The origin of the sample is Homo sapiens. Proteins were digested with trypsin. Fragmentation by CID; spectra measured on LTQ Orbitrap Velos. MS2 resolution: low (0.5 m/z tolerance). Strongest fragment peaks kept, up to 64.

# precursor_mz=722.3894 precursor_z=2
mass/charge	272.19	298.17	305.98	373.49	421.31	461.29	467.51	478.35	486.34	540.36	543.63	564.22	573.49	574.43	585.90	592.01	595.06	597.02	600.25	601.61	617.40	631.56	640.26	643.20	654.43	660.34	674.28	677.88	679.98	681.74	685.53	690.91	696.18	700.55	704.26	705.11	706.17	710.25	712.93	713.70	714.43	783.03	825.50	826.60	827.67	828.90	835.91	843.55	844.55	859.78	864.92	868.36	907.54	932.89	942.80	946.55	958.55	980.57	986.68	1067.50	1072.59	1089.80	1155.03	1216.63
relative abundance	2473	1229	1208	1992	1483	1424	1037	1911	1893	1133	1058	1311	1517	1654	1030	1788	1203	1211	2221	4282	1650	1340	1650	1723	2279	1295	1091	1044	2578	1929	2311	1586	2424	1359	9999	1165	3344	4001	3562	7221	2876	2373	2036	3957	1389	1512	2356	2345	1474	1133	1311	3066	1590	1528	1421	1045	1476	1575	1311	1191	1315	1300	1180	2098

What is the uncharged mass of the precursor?
Result 1442.764 Da; calc: (m/z − 1.00728) × 2.

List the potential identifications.
1. AALVM[Oxidation]DLIDLTPR [firm, 99%]

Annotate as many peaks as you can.
713.70 (precursor-H2O²⁺) | 714.43 (y6) | 272.19 (y2) | 843.55 (b8) | 825.50 (b8-H2O) | 486.34 (y4) | 617.40 (b6) | 958.55 (b9) | 844.55 (b8 iso1) | 1072.59 (y9-NH3) | 595.06 (y10²⁺)

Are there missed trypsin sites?
Count: 0.

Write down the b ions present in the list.
b6, b8 and b9.